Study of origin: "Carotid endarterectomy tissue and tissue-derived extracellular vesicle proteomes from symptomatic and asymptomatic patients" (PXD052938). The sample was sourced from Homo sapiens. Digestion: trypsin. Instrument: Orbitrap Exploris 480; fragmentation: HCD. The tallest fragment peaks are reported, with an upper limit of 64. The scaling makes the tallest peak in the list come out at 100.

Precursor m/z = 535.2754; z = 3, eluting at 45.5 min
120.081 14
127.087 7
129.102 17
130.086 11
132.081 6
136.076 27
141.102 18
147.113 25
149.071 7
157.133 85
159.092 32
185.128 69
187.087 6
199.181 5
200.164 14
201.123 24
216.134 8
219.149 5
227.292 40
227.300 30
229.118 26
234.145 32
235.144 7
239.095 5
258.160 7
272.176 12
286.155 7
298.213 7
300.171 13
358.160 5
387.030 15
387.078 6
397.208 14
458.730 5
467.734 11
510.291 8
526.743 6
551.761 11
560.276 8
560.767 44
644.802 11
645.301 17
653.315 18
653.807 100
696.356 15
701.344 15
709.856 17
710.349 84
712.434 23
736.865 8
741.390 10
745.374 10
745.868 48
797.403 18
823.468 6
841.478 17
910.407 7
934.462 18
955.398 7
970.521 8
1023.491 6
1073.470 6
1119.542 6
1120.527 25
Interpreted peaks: 147.11 y1 | 234.15 y2 | 397.21 y3 | 510.29 y4 | 696.36 y6 | 797.40 y7 | 934.46 y8 | 467.73 y8^2+ | 1120.53 y10 | 560.77 y10^2+ | 653.81 y11^2+ | 710.35 y12^2+ | 745.87 y13^2+ | 185.13 b2 | 298.21 b3 | 129.10 y1-H2O | 130.09 y1-NH3 | 216.13 y2-H2O | 458.73 y8-H2O^2+ | 551.76 y10-H2O^2+ | 644.80 y11-H2O^2+ | 701.34 y12-H2O^2+ | 736.87 y13-H2O^2+ | 157.13 a2 | 272.18 internal LW-CO | 300.17 internal LW | 136.08 immonium Y | 159.09 immonium W | 645.30 y11-H2O^2+ iso1
Candidates:
* LALWGEHTGQ(+0.98)LYSK (0.98)
Chemical formula: C74H110N18O22; Calculated monoisotopic mass: 1602.8042 Da; Error: +0.1 ppm; Share of listed intensity explained: 66%; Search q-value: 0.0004; Taxon: Homo sapiens